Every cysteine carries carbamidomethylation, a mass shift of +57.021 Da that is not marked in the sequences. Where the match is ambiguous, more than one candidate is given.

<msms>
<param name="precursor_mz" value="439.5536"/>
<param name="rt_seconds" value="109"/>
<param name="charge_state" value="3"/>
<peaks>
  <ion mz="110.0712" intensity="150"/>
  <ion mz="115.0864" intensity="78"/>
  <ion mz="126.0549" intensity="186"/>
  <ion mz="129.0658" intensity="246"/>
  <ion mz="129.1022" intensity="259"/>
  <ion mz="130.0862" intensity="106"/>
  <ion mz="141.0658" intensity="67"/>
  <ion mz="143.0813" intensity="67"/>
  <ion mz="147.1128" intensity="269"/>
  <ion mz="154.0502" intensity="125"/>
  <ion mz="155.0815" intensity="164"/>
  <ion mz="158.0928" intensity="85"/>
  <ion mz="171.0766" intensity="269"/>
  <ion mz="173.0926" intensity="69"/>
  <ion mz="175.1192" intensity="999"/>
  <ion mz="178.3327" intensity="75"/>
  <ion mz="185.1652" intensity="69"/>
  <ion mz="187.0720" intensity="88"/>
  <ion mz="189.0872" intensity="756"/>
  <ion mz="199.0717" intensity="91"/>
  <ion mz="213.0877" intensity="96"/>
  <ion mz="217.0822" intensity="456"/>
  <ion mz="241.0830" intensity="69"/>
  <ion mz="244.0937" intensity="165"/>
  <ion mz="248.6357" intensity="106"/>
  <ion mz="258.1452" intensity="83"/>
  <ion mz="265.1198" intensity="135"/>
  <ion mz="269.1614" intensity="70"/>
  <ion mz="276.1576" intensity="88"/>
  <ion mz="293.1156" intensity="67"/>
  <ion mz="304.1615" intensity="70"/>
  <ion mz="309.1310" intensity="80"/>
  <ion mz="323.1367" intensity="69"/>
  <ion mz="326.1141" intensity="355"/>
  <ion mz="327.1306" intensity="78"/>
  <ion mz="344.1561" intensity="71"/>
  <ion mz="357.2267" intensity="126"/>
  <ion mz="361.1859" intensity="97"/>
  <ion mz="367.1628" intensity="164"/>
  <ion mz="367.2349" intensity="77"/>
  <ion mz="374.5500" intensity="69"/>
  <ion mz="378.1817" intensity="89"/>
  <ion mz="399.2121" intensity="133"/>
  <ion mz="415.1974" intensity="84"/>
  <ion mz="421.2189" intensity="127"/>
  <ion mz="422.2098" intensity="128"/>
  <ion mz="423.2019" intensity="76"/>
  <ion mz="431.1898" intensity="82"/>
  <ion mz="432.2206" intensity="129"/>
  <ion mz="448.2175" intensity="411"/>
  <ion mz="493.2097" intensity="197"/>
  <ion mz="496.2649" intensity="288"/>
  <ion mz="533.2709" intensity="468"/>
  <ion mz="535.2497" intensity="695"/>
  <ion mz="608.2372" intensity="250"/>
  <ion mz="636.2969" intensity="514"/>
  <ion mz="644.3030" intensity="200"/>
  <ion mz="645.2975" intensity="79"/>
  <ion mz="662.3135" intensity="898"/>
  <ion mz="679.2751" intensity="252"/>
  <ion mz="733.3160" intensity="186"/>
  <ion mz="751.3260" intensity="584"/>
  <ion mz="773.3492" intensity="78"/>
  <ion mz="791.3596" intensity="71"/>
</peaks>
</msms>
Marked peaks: {"110.0712": "imm H", "158.0928": "y1-NH3", "175.1192": "y1", "248.6357": "y4^2+", "367.1628": "b7-NH3^2+", "399.2121": "y3", "496.2649": "y4", "733.3160": "b7-NH3"}
Putative peptide: KPHTNGDAPSHR (90%)
Mods: none
Formula: C54H85N21O18
Calculated monoisotopic mass: 1315.6381 Da
Precursor mass error: +0.6 ppm
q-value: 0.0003
Protein: TBC1 domain family member 15 (TBC1D15, Q8TC07)
Protein positions: 109-120
Organism: Homo sapiens
Looks chimeric with: GADTSSADR, charge 2, m/z 440.19; its peaks: b2 129.0658, b3 244.0937, y3 361.1859, y4 448.2175, y5 535.2497, y6 636.2969, y7 751.3260

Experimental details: The origin of the sample is Homo sapiens. Protein digestion was performed with trypsin. Precursors were fragmented using HCD; instrument: Orbitrap Fusion Lumos.